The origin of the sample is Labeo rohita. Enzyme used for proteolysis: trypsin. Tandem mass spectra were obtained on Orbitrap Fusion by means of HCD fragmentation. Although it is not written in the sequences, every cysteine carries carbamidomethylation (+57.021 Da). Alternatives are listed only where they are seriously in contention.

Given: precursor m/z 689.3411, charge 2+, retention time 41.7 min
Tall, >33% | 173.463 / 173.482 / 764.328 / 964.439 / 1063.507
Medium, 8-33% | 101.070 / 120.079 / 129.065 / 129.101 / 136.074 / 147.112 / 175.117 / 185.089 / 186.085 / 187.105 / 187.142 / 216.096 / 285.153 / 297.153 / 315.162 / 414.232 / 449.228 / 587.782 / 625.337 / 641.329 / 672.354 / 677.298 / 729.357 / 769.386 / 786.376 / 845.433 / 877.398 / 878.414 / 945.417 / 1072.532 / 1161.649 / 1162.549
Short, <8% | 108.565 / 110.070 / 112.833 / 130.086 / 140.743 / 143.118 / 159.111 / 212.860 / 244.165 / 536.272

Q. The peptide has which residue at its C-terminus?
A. Arginine, symbol R.

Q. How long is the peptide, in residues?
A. Peptide length = 12 residues.

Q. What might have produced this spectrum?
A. VSQVSLSNECVR (confidence 99%)

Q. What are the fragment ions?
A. {"immonium Q": 101.07, "a2": 159.11, "y1": 175.12, "b2": 187.11, "b3-H2O": 297.15, "b3": 315.16, "b4": 414.23, "y5": 677.30, "y6": 764.33, "y8": 964.44, "y9": 1063.51}

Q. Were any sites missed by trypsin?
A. None were missed.

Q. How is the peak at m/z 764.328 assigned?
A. mz=764.328; ion=y6; description=the last 6 residues (SNECVR), charge 1+

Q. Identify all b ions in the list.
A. b2, b3 and b4.